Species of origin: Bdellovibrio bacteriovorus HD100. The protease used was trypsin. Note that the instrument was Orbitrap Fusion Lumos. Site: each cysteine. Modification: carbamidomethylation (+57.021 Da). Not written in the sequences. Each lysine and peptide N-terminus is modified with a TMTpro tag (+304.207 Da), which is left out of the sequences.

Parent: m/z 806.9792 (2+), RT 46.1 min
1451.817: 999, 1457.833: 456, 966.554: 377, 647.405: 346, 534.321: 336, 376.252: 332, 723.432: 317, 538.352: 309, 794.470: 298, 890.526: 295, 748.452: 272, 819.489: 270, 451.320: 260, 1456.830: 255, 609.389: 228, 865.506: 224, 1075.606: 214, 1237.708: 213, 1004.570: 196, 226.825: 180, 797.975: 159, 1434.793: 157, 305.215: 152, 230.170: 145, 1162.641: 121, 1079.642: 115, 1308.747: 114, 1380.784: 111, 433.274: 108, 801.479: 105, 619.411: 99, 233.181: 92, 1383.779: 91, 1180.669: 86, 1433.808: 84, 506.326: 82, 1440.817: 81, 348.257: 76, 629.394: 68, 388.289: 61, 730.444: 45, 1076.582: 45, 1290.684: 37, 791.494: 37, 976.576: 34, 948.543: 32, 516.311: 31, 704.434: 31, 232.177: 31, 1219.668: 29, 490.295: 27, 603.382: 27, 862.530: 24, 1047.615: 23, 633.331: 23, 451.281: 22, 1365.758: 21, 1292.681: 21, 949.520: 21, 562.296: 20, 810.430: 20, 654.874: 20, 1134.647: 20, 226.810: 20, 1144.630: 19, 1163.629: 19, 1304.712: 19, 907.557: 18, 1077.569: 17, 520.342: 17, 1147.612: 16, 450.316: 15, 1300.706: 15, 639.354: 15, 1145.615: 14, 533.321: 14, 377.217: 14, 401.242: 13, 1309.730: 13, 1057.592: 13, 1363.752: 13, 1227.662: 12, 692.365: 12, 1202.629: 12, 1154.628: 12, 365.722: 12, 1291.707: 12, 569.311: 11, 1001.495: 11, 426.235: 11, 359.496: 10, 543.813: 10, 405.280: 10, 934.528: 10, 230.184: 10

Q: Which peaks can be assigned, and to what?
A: 451.32 y1 | 538.35 y2 | 609.39 y3 | 723.43 y4 | 794.47 y5 | 865.51 y6 | 966.55 y7 | 1079.64 y8 | 1237.71 y10 | 376.25 b1 | 433.27 b2 | 534.32 b3 | 647.41 b4 | 748.45 b5 | 819.49 b6 | 890.53 b7 | 1004.57 b8 | 1075.61 b9 | 1162.64 b10 | 520.34 y2-H2O | 948.54 y7-H2O | 949.52 y7-NH3 | 516.31 b3-H2O | 629.39 b4-H2O | 730.44 b5-H2O | 801.48 b6-H2O | 1057.59 b9-H2O | 1144.63 b10-H2O | 1145.62 b10-NH3 | 348.26 a1 | 405.28 a2 | 506.33 a3 | 619.41 a4 | 791.49 a6 | 862.53 a7 | 976.58 a8 | 1047.62 a9 | 1134.65 a10 | 797.98 prec-H2O(2+) | 305.22 tag ion

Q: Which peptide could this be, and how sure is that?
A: AGTITAANASK
P(correct): 0.99

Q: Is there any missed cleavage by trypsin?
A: No, none.

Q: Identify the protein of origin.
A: Probable acetyl-CoA acetyltransferase (Bd2095, Q6MLB9), residues 237 to 247.

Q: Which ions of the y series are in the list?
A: y1, y2, y3, y4, y5, y6, y7, y8 and y10.